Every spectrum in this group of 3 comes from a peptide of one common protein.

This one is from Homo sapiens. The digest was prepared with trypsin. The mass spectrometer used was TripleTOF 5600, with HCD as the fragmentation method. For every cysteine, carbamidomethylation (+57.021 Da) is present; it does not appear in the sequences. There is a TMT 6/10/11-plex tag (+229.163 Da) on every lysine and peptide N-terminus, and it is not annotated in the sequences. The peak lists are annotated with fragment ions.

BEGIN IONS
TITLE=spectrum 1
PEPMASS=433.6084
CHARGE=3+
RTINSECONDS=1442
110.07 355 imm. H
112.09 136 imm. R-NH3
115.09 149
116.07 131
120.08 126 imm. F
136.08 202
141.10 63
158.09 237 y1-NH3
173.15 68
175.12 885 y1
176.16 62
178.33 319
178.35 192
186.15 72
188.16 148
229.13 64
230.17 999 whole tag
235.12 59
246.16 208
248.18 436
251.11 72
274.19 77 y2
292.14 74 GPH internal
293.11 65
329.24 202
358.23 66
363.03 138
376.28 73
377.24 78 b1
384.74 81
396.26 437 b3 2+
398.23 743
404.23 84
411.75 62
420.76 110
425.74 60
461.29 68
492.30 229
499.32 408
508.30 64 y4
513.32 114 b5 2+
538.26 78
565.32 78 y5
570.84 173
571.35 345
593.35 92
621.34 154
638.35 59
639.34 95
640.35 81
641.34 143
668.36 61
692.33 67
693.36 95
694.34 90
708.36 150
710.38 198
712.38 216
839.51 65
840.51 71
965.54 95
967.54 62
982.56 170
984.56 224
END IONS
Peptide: FKGPHVR
Confidence in the match: probable
Next best: none found

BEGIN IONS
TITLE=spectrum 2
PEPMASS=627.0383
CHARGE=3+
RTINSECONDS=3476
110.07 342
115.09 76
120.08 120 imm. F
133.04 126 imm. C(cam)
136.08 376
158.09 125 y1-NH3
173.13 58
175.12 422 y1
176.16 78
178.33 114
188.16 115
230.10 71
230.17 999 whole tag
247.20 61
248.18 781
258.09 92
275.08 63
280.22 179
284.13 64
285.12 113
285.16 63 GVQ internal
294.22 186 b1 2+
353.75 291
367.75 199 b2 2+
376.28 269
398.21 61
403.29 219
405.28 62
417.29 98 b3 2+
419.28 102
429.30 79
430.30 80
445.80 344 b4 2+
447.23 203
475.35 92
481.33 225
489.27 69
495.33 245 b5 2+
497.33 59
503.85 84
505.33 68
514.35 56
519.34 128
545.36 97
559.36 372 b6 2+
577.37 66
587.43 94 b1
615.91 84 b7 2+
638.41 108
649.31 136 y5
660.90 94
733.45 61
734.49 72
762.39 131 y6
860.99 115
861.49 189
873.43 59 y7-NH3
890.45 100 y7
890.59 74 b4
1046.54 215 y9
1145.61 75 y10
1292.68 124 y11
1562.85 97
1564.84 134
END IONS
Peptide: KFVGVQLCNSLR
Confidence in the match: confident
Next best: none found

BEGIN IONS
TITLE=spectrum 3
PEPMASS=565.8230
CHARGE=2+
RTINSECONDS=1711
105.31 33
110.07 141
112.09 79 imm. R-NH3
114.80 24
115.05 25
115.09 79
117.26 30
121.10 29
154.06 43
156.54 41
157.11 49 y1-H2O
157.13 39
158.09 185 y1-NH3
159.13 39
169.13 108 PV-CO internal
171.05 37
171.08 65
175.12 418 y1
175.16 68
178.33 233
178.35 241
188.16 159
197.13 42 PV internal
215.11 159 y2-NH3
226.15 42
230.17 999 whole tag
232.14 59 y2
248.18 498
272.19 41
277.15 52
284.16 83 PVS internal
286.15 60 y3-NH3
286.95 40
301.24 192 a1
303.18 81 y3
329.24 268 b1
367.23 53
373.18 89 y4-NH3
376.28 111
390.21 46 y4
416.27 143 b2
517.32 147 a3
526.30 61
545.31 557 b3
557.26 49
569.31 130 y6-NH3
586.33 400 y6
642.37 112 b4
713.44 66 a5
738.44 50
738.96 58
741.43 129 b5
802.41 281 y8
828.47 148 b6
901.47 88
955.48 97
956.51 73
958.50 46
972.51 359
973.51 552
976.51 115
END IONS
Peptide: VSEPVSAGR
Confidence in the match: confident
Next best: none found

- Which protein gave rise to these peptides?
  Target of Nesh-SH3 (ABI3BP, Q7Z7G0).

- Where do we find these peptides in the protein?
  FKGPHVR (791-797), VSEPVSAGR (930-938), KFVGVQLCNSLR (968-979).

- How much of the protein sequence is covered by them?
  Coverage by residue: 28 of 1068 (3%).